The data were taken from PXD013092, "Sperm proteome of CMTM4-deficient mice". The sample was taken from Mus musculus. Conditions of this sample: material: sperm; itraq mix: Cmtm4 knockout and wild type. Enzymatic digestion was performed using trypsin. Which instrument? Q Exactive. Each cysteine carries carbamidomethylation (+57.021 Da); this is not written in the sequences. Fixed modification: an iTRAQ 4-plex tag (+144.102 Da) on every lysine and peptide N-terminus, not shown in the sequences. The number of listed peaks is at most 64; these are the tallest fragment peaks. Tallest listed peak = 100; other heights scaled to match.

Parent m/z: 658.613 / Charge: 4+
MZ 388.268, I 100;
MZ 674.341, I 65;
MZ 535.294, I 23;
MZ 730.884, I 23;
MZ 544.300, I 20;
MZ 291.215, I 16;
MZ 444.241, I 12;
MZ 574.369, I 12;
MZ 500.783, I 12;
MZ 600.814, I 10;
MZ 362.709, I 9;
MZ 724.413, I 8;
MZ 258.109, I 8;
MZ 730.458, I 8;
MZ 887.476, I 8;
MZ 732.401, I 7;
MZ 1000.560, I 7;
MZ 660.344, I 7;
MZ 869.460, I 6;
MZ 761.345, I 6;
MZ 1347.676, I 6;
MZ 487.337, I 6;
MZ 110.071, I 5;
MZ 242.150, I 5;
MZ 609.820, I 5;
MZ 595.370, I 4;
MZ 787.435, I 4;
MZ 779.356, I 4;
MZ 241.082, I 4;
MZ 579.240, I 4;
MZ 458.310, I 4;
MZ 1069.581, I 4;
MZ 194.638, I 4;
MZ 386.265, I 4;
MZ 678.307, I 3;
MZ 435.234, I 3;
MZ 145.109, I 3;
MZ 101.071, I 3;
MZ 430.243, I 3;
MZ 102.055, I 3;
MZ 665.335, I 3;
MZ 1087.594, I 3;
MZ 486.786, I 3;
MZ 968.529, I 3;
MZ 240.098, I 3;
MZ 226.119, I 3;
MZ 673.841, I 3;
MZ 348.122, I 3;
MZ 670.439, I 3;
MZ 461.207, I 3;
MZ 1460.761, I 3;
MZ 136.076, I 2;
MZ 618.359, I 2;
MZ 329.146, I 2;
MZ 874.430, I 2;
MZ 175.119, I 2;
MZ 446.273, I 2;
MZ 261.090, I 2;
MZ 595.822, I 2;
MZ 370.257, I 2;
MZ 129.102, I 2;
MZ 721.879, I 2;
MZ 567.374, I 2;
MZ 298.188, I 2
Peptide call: LSLHEYLSMELLQEAGVSVPK
Match probability: 99%
Modified residues: only the fixed ones; Chemical formula: C113[13C]6H195N27[15N]2O35S; Intensity explained: 85%; Bonds covered: 14 of 20; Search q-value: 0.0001; Organism: Mus musculus; Precursor neutral mass: 2630.423 Da; Cleavage: one end was not made by the enzyme; Order taken from the database: L1-L3, L12-A15, G16-V17
Explained peaks:
m/z 101.071: Q immonium
m/z 102.055: E immonium
m/z 110.071: H immonium
m/z 136.076: Y immonium
m/z 145.109: cleaved tag
m/z 194.638: y2^2
m/z 240.098: internal-QE-18
m/z 242.150: internal-LQ
m/z 258.109: internal-QE
m/z 261.090: internal-ME
m/z 291.215: y1
m/z 298.188: b4^2
m/z 329.146: internal-QEA
m/z 348.122: internal-SME
m/z 362.709: b5^2
m/z 370.257: y2-18
m/z 388.268: y2
m/z 435.234: b6-18^2
m/z 444.241: b6^2
m/z 458.310: b3
m/z 461.207: internal-LSME
m/z 487.337: y3
m/z 500.783: b7^2
m/z 535.294: b8-18^2
m/z 544.300: b8^2
m/z 567.374: a4
m/z 574.369: y4
m/z 595.370: b4
m/z 600.814: b9-18^2
m/z 609.820: b9^2
m/z 665.335: b10-18^2
m/z 674.341: b10^2
m/z 721.879: b11-18^2
m/z 724.413: b5
m/z 730.458: y6
m/z 730.884: b11^2
m/z 869.460: b6-18
m/z 887.476: b6
m/z 1000.560: b7
m/z 1069.581: b8-18
m/z 1087.594: b8
m/z 1347.676: b10
m/z 1460.761: b11